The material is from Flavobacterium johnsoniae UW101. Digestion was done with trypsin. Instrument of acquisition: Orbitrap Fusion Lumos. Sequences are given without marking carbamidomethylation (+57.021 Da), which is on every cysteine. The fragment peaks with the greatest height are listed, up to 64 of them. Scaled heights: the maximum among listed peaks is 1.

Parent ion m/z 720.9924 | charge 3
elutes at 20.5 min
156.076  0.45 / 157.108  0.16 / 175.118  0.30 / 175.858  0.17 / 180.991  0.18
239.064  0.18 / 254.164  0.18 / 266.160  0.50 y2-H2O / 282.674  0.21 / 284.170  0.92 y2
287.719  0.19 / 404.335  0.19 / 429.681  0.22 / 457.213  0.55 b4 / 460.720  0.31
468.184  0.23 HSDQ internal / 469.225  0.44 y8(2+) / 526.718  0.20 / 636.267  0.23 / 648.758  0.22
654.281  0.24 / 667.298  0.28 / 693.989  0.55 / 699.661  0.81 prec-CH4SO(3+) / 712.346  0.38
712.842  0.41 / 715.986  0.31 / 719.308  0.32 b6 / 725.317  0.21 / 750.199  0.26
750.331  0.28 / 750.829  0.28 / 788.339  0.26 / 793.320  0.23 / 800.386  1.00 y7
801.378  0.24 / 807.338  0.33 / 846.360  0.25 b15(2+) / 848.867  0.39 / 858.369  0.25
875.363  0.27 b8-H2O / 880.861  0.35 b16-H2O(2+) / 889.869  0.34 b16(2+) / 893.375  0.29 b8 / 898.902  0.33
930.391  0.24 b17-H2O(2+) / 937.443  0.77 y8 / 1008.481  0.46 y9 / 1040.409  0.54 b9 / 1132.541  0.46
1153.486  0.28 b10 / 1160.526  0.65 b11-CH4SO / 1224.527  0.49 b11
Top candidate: RNADM[Dioxidation]VSSM[Oxidation]LAHSDQSVHK, 90%
Mods: dioxidation on M5 and oxidation on M9 | Elemental formula: C85H141N29O33S2 | Mass error: -6.2 ppm | Intensity explained: 52% | Backbone bonds with an ion: 10 of 18 | Measured neutral mass: 2159.955 Da | Residues whose order the peaks leave open: R1-D4, M5-V6, S13-Q15, H18-K19